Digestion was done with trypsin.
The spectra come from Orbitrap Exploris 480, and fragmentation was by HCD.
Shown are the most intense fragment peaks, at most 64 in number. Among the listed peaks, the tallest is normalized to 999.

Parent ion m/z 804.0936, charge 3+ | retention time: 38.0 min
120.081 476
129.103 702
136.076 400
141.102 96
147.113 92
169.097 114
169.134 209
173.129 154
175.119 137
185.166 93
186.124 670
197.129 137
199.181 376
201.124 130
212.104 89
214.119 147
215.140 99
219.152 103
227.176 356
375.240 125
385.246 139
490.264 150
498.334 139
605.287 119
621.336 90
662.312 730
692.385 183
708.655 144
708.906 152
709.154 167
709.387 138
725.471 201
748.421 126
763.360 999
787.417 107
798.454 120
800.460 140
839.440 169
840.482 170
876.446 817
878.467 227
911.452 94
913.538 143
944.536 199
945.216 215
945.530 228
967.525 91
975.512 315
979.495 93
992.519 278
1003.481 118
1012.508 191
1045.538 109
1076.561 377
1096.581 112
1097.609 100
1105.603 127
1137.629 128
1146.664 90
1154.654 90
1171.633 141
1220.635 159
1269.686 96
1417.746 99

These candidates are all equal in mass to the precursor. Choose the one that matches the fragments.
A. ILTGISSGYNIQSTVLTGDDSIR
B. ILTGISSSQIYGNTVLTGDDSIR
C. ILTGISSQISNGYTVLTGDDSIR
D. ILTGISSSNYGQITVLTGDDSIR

C
For the b and y ions, the match counts are 12 for A, 13 for B, 15 for C and 12 for D.

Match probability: 99%
Ions assigned: 175.119 is y1; 375.240 is y3; 490.264 is y4; 605.287 is y5; 662.312 is y6; 763.360 is y7; 876.446 is y8; 975.512 is y9; 1076.561 is y10; 227.176 is b2; 385.246 is b4; 498.334 is b5; 800.460 is b8; 913.538 is b9; 1171.633 is b12; 1417.746 is b14-H2O; 199.181 is a2; 173.129 is internal IS-CO; 197.129 is internal LT-H2O; 201.124 is internal IS; 215.140 is internal LT; 136.076 is Y immonium